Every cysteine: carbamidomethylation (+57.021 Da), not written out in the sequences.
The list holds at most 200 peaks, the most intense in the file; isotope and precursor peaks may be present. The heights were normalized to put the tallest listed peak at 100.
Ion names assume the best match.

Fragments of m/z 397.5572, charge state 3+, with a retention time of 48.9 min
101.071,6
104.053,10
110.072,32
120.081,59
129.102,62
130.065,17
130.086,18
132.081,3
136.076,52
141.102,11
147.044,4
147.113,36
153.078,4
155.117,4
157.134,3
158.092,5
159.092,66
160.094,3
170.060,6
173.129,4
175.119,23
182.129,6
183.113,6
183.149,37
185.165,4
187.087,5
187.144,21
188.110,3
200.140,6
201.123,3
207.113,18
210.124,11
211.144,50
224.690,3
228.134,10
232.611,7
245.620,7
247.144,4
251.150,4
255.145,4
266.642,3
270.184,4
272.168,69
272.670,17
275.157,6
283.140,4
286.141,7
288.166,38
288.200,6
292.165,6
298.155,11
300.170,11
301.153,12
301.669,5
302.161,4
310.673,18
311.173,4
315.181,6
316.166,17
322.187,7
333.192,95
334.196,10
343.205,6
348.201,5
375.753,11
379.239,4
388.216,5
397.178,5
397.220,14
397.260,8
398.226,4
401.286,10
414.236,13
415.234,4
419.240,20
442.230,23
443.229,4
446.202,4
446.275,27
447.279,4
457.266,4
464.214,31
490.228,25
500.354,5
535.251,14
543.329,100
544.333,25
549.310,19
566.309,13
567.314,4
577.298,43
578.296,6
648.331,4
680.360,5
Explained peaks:
147.11 y1
333.19 y2
446.28 y3
543.33 y4
272.17 y4++
343.21 y9+++
292.17 b2
464.21 b4
232.61 b4++
577.30 b5
648.33 b6
129.10 y1-H2O
130.09 y1-NH3
315.18 y2-H2O
316.17 y2-NH3
446.20 b4-H2O
183.15 PL-CO internal
211.14 PL internal
286.14 GDL internal
300.17 LW internal
301.15 KGD internal
397.22 PLW internal
414.24 KGDL internal
136.08 immonium Y
159.09 immonium W
160.09 immonium W M+1
272.67 y4++ M+1
334.20 y2 M+1
398.23 PLW internal M+1
447.28 y3 M+1
544.33 y4 M+1
Best candidate: YKGDLAPLWK
Probability correct: 99%
Elemental formula: C58H87N13O14 | Theoretical neutral mass: 1189.6495 Da | Share of listed intensity explained: 59% | Source protein: Regulator of nonsense transcripts 1 (UPF1, Q92900) | Measured neutral mass: 1189.650 Da | Order taken from the database: G3-D4

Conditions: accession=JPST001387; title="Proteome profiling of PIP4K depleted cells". Sample source (organism): Homo sapiens. The sample: strain: U2OS; material: cells. Enzyme: trypsin. Instrument = Q Exactive.